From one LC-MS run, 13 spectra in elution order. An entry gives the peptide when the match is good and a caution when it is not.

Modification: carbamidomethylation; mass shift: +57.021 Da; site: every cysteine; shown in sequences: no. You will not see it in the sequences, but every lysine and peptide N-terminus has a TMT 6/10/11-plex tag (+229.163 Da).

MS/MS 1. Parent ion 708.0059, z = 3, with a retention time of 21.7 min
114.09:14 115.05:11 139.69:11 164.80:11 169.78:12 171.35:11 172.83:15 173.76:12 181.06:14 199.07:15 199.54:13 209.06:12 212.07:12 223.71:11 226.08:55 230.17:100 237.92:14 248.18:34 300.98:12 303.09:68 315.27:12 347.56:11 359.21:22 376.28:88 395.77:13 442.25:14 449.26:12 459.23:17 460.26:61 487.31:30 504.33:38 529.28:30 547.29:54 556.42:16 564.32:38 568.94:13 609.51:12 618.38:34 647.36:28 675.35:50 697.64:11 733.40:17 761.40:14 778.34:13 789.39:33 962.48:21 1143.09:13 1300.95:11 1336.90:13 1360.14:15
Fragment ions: 230.17 cleaved tag; 359.21 b1; 376.28 y1; 442.25 b2-H2O; 460.26 b2; 487.31 y2-NH3; 504.33 y2; 529.28 b3-H2O; 547.29 b3; 618.38 y3; 647.36 a4; 675.35 b4; 733.40 y4; 761.40 a5; 789.39 b5; 962.48 y6
Possible sequences:
#1 ETSQNQNEN(+0.98)NDNQK [tentative]
#2 ETSQNQNENN(+0.98)DNQK [tentative]

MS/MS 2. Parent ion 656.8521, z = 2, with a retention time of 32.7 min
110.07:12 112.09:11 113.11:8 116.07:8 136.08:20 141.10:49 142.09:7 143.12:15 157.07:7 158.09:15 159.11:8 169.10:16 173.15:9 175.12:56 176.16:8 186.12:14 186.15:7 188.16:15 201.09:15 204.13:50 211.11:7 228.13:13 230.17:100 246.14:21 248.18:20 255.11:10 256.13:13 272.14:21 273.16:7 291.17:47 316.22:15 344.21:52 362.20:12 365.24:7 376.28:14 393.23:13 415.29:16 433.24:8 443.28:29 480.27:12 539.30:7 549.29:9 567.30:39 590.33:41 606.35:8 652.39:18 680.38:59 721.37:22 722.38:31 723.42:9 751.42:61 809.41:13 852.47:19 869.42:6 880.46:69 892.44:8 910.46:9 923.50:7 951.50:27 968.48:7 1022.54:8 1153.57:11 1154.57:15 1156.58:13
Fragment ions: 112.09 immonium R-NH3; 136.08 immonium Y; 158.09 y1-NH3; 175.12 y1; 230.17 cleaved tag; 272.14 y2-NH3; 316.22 a1; 344.21 b1; 415.29 a2; 443.28 b2; 590.33 y5; 606.35 b3; 721.37 b4; 722.38 b4 iso1; 1022.54 b7
Possible sequences:
#1 NVYDSTLNR picked at isotope +2 [confident]

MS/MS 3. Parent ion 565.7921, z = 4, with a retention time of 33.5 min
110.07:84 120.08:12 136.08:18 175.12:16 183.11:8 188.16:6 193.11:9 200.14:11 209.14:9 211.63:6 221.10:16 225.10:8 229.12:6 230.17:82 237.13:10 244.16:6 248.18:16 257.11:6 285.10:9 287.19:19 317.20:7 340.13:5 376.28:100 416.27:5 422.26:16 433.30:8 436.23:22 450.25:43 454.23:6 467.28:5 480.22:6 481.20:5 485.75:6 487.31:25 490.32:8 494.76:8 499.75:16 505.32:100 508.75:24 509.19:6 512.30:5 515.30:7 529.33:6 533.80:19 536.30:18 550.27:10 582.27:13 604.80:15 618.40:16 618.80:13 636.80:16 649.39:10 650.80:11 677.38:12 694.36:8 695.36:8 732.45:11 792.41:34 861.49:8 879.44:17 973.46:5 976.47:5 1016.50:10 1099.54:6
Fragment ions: 110.07 immonium H; 136.08 immonium Y; 209.14 int HV-CO; 225.10 int SH; 229.12 int LN(+0.98); 230.17 cleaved tag; 237.13 int HV; 244.16 y2-H2O^2; 257.11 int HM(+15.99)-CO; 285.10 int HM(+15.99); 287.19 b1; 340.13 int N(+0.98)SH; 376.28 y1; 422.26 a2; 450.25 b2; 480.22 int HVEN; 487.31 y2-H2O; 499.75 b7-H2O^2; 505.32 y2; 508.75 b7^2; 509.19 int SHM(+15.99)H; 536.30 a3; 582.27 b8^2; 618.40 y3; 649.39 a4; 650.80 b9^2; 677.38 b4; 732.45 y4; 792.41 b5; 861.49 y5; 879.44 b6; 1016.50 b7; 1099.54 b8-CH4SO
Possible sequences:
#1 GYNLN(+0.98)SHM(+15.99)HVENIEK [confident]

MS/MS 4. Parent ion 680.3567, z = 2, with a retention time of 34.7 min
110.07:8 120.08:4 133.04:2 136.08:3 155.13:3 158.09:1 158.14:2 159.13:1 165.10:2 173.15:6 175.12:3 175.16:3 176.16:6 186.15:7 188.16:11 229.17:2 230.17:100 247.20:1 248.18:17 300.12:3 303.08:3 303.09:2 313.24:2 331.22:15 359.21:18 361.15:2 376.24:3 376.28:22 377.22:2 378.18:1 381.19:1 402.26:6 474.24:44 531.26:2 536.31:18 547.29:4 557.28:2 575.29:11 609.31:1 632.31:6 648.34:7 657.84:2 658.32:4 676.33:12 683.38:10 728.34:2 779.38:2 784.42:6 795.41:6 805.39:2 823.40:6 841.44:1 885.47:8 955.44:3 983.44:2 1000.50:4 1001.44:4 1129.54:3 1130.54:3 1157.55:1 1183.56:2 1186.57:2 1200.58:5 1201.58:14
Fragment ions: 120.08 immonium F; 133.04 immonium C(cam); 230.17 cleaved tag; 331.22 a1; 359.21 b1; 376.28 y1; 474.24 b2; 536.31 y2; 547.29 a3; 557.28 b3-H2O; 575.29 b3; 648.34 a4; 658.32 b4-H2O; 676.33 b4; 683.38 y3; 784.42 y4; 795.41 a5; 805.39 b5-H2O; 823.40 b5; 885.47 y5; 955.44 a6; 983.44 b6; 1000.50 y6
Possible sequences:
#1 EDTTFCK picked at isotope +1 [confident]

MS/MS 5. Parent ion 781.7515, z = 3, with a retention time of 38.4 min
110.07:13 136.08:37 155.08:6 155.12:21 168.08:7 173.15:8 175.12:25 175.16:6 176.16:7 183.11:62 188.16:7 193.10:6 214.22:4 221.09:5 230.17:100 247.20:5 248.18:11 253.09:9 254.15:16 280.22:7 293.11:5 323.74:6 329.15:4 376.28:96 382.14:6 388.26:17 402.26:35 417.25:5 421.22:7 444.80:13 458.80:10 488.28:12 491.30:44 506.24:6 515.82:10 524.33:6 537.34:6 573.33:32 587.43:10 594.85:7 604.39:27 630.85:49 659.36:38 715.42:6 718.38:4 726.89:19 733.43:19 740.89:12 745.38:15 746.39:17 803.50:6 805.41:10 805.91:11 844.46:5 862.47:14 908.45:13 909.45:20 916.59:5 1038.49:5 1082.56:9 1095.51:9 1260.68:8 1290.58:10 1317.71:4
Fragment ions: 136.08 immonium Y; 193.10 int GY-CO; 221.09 int GY; 230.17 cleaved tag; 293.11 int YE; 376.28 y1; 402.26 b3^2; 458.80 b4^2; 491.30 y2; 515.82 b5^2; 573.33 b6^2; 587.43 b1; 604.39 y3; 630.85 b7^2; 659.36 b8^2; 715.42 y4-H2O; 733.43 y4; 740.89 b9^2; 803.50 b3; 805.41 b10^2; 805.91 b10^2 iso1; 844.46 y5-H2O; 862.47 y5; 916.59 b4; 1082.56 y7; 1260.68 b7; 1317.71 b8
Possible sequences:
#1 KSELNDDGYEEIDK picked at isotope +1 [confident]

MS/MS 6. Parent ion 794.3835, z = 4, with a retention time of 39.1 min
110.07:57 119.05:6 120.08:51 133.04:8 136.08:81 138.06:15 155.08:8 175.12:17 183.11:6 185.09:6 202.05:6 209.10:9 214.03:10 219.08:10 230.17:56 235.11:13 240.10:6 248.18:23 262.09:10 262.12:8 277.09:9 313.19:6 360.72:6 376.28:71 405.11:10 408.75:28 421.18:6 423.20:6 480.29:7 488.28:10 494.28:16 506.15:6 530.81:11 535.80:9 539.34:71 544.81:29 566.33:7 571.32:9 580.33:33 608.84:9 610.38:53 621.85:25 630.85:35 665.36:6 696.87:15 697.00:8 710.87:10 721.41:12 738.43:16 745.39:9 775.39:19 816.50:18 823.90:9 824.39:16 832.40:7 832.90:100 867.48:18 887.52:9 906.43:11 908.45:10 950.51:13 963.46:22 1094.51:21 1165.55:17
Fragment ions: 120.08 immonium F; 133.04 immonium C(cam); 136.08 immonium Y; 219.08 int AM(+15.99); 230.17 cleaved tag; 235.11 int YA; 262.09 int TC; 262.12 int FN; 277.09 int M(+15.99)E; 376.28 y1; 405.11 int CED; 408.75 b3^2; 494.28 b5^2; 506.15 int TCED; 535.80 b6-H2O^2; 539.34 y2; 544.81 b6^2; 571.32 b7-H2O^2; 580.33 b7^2; 610.38 y3; 621.85 b8-H2O^2; 630.85 b8^2; 710.87 b9^2; 721.41 y4-NH3; 738.43 y4; 775.39 b10^2; 816.50 b3; 823.90 b11-H2O^2; 824.39 b11-NH3^2; 832.90 b11^2; 867.48 y5; 906.43 b12^2; 950.51 y6-CH4SO; 963.46 b13^2
Possible sequences:
#1 KNDGNTATCEDFNYAM(+15.99)EQAYK picked at isotope +1 [confident]

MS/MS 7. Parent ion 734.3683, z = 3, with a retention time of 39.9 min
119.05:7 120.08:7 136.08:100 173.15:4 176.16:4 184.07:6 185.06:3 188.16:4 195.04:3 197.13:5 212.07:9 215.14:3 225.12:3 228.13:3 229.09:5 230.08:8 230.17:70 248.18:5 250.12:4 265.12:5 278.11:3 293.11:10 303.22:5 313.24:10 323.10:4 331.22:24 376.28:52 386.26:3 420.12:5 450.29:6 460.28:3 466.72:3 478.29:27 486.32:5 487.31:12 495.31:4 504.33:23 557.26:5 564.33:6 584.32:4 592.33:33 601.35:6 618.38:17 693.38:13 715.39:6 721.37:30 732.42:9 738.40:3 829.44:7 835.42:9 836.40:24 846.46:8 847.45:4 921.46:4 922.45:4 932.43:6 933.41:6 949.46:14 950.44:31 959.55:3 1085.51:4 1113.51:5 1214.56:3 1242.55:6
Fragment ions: 120.08 immonium F; 136.08 immonium Y; 228.13 int LN; 229.09 int NN; 230.08 int N(+0.98)N; 230.17 cleaved tag; 250.12 int NY-CO; 265.12 int YE-CO; 278.11 int NY; 293.11 int YE; 303.22 a1; 331.22 b1; 376.28 y1; 450.29 a2; 460.28 b2-H2O; 478.29 b2; 486.32 y2-H2O; 487.31 y2-NH3; 504.33 y2; 564.33 a3; 592.33 b3; 601.35 y3-NH3; 618.38 y3; 693.38 a4; 715.39 y4-NH3; 721.37 b4; 732.42 y4; 829.44 y5-NH3; 836.40 b5; 846.46 y5; 922.45 a6; 932.43 b6-H2O; 933.41 b6-NH3; 950.44 b6; 959.55 y6; 1085.51 a7; 1113.51 b7; 1214.56 a8; 1242.55 b8
Possible sequences:
#1 TFNEN(+0.98)NYELNNNQK [tentative]
#2 TFNENN(+0.98)YELNNNQK [doubtful]

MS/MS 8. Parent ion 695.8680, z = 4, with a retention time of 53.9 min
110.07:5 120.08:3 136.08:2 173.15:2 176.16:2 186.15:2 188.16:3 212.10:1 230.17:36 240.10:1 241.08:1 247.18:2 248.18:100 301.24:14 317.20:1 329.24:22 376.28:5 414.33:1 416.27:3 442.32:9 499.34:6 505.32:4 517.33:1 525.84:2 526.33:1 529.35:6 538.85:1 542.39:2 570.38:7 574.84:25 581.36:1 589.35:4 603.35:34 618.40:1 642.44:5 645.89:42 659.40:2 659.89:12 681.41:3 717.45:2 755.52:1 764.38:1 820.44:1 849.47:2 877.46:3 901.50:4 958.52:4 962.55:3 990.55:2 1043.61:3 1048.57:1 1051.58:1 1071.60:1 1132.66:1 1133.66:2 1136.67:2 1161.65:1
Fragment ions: 136.08 immonium Y; 230.17 cleaved tag; 317.20 b1; 376.28 y1; 416.27 b2; 505.32 y2; 529.35 b3; 618.40 y3; 642.44 b4; 755.52 b5
Possible sequences:
#1 SVILLEGDENYAQEQENLEK picked at isotope +1 [fairly confident]

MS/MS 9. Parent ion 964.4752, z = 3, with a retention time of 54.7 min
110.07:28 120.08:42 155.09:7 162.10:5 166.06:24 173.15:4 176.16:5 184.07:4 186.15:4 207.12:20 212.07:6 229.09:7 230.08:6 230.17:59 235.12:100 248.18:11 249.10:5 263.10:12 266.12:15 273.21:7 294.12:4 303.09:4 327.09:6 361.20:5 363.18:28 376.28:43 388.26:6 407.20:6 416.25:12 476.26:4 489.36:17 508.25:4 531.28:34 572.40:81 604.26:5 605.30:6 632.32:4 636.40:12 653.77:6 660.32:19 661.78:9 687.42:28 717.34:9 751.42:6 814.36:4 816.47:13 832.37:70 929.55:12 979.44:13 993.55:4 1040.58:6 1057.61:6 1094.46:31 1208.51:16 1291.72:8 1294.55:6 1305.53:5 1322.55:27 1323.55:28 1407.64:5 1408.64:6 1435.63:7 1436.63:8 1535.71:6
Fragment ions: 110.07 immonium H; 120.08 immonium F; 207.12 int PH-CO; 229.09 int NN; 230.08 int DN; 230.17 cleaved tag; 235.12 int PH; 263.10 int DF; 266.12 int HQ; 363.18 int PHQ; 376.28 y1; 388.26 a1; 416.25 b1; 476.26 int PHQL; 489.36 y2; 508.25 int HQLE; 531.28 b2; 572.40 y3-CH4SO; 605.30 int PHQLE; 632.32 a3; 636.40 y3; 660.32 b3; 687.42 y4-CH4SO; 717.34 b4; 751.42 y4; 814.36 b5-H2O; 816.47 y5-CH4SO; 832.37 b5; 929.55 y6-CH4SO; 979.44 b6; 993.55 y6; 1057.61 y7-CH4SO; 1094.46 b7; 1208.51 b8; 1291.72 y9-CH4SO; 1294.55 a9; 1305.53 b9-NH3; 1322.55 b9; 1323.55 b9 iso1; 1407.64 a10; 1408.64 a10 iso1; 1435.63 b10; 1436.63 b10 iso1
Possible sequences:
#1 WDEGDFDNNLVPHQLEN(+0.98)M(+15.99)IK picked at isotope +2 [fairly confident]

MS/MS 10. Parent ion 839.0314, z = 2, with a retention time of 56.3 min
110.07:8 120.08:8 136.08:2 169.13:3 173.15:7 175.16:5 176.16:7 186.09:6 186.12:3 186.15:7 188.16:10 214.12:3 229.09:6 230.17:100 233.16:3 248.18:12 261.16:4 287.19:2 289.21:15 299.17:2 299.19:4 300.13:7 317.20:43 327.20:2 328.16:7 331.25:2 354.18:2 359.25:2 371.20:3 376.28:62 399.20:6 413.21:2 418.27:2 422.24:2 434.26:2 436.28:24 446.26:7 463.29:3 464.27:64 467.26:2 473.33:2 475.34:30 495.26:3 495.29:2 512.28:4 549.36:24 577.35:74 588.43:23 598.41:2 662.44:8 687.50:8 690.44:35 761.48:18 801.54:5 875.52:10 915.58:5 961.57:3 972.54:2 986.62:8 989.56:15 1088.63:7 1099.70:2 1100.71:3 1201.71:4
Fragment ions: 120.08 immonium F; 186.09 int AN; 186.12 int NV-CO; 214.12 int NV; 229.09 int NN; 230.17 cleaved tag; 233.16 int FL-CO; 261.16 int FL; 289.21 a1; 299.17 int IAN; 300.13 int ANN; 317.20 b1; 327.20 int NVL; 328.16 int NNV; 359.25 y1-NH3; 376.28 y1; 399.20 int ANNV; 413.21 int IANN; 436.28 a2; 446.26 b2-H2O; 464.27 b2; 475.34 y2; 549.36 a3; 577.35 b3; 588.43 y3; 662.44 a4; 687.50 y4; 690.44 b4; 761.48 b5; 801.54 y5; 875.52 b6; 915.58 y6; 961.57 a7; 972.54 b7-NH3; 986.62 y7; 989.56 b7; 1088.63 b8; 1099.70 y8; 1100.71 y8 iso1; 1201.71 b9
Possible sequences:
#1 SFLIANNVLVK picked at isotope +1 [confident]

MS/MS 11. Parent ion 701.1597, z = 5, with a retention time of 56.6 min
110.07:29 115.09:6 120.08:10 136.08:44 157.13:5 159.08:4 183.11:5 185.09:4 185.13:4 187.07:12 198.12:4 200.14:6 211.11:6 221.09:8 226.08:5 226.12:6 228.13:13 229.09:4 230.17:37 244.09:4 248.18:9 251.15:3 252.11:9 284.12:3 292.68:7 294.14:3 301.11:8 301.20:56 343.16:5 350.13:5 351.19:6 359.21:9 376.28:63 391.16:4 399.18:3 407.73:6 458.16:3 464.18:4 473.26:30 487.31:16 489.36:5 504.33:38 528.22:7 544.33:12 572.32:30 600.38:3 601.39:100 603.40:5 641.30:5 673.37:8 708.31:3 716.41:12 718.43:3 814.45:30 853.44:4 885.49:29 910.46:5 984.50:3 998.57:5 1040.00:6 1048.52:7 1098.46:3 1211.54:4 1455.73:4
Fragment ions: 110.07 immonium H; 120.08 immonium F; 136.08 immonium Y; 157.13 int LA-CO; 159.08 int GE-CO; 185.13 int LA; 187.07 int GE; 198.12 int PQ-CO; 200.14 int LN-CO; 221.09 int YG; 226.08 int EN-H2O; 226.12 int PQ; 228.13 int LN; 229.09 int NN; 230.17 cleaved tag; 244.09 int EN; 251.15 int IH; 252.11 int HN; 292.68 y3-NH3^2; 301.11 int GEN; 301.20 y3^2; 343.16 int NVE; 350.13 int YGE; 359.21 b1; 376.28 y1; 391.16 int NFE; 399.18 int HNF; 458.16 int NNND; 464.18 int YGEN; 473.26 b2; 487.31 y2-NH3; 504.33 y2; 528.22 int HNFE; 544.33 a3; 572.32 b3; 601.39 y3; 716.41 y4; 814.45 b5; 853.44 b13^2; 885.49 b6; 910.46 b14^2; 998.57 b7; 1040.00 b16-NH3^2; 1048.52 b16^2; 1455.73 b11
Possible sequences:
#1 ENVELALNNNDIHNFEIYGENLDPQK picked at isotope +1 [fairly confident]
#2 ENVELALNNNDIHNFEIYGEN(+0.98)LDPQK [doubtful]
The extra dalton could be deamidation or an isotope peak.

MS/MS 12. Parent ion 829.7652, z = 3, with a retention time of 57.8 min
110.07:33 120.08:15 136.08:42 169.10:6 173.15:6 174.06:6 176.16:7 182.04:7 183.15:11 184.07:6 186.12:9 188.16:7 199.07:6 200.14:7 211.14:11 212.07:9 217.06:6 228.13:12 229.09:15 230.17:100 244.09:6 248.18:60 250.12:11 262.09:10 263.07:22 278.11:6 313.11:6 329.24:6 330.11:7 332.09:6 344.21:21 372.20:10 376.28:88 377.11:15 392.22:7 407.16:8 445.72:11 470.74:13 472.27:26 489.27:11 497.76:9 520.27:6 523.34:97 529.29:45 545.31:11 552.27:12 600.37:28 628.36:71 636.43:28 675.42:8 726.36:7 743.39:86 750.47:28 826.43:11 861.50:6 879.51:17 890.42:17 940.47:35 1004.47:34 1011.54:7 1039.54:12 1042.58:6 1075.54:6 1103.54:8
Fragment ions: 120.08 immonium F; 136.08 immonium Y; 200.14 int LN-CO; 228.13 int LN; 229.09 int NN; 230.17 cleaved tag; 244.09 int EN; 250.12 int NY-CO; 262.09 int M(+15.99)N; 263.07 int DM(+15.99); 278.11 int NY; 344.21 b1; 376.28 y1; 377.11 int DM(+15.99)N; 407.16 int NYE; 472.27 b2; 523.34 y2; 529.29 b3; 600.37 a4; 628.36 b4; 636.43 y3; 726.36 b5-NH3; 743.39 b5; 750.47 y4; 826.43 b6-CH4SO; 861.50 y5-H2O; 879.51 y5; 890.42 b6; 940.47 b7-CH4SO; 1004.47 b7; 1039.54 b8-CH4SO; 1042.58 y6; 1075.54 a8; 1103.54 b8
Possible sequences:
#1 NQGVDM(+15.99)NVLNNYENLFK picked at isotope +1 [confident]

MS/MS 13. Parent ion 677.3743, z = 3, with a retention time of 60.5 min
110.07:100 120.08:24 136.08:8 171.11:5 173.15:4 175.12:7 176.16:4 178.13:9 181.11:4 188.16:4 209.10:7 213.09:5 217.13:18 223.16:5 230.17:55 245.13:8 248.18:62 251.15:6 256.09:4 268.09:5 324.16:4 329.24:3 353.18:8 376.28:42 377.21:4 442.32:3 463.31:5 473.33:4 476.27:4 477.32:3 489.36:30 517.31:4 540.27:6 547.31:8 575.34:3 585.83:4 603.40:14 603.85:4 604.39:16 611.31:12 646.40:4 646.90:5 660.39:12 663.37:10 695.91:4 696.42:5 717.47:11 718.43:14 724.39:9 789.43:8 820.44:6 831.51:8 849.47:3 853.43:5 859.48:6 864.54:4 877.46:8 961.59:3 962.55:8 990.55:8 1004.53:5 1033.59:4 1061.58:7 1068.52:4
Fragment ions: 120.08 immonium F; 136.08 immonium Y; 230.17 cleaved tag; 376.28 y1; 377.21 b1; 476.27 b2-CH4SO; 489.36 y2; 540.27 b2; 547.31 b3-CH4SO; 604.39 y3; 611.31 b3; 660.39 b4-CH4SO; 717.47 y4; 724.39 b4; 789.43 b5-CH4SO; 853.43 b5; 864.54 y5; 961.59 y6; 1004.53 b7-CH4SO; 1068.52 b7
Possible sequences:
#1 M(+15.99)YALETNPFLDLK picked at isotope +1 [confident]

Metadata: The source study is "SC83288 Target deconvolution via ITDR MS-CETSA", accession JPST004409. Biological source: Plasmodium falciparum. Experimental condition: run type: fraction series; material: live cells; treatment: SC83288 dose series and vehicle (DMSO); thermal challenge temperature: 37 °C; TMT channels: 10-point SC83288 concentration range and DMSO; fraction: 8. Peptides were produced with trypsin as the protease. Precursors were fragmented using HCD; instrument: Q Exactive.